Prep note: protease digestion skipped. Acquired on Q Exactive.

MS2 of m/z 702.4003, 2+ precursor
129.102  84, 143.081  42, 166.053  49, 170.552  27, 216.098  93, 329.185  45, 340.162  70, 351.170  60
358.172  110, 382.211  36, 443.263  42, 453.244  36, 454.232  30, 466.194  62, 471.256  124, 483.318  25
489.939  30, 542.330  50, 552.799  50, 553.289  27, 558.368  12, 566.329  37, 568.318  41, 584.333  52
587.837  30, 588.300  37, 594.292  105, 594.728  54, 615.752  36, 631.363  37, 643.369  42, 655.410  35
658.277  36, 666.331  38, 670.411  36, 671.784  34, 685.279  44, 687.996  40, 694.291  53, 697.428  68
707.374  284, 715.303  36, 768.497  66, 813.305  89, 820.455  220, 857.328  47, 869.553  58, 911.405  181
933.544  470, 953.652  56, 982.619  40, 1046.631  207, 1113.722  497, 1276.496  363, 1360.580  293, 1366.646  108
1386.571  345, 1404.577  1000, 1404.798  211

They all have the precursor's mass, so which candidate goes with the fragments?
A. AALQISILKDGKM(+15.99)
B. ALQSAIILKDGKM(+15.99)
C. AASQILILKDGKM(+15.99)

C fits best.

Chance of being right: 99%
Peak identities:
b2	143.081
y1	166.053
internal-SQI	329.185
b4-H2O	340.162
y3	351.170
b4	358.172
a5	443.263
b5-H2O	453.244
b5-NH3	454.232
y4	466.194
b5	471.256
b6-H2O	566.329
b6	584.333
y5	594.292
y11 2+	631.363
b7	697.428
y6	707.374
y7	820.455
y8	933.544
y9	1046.631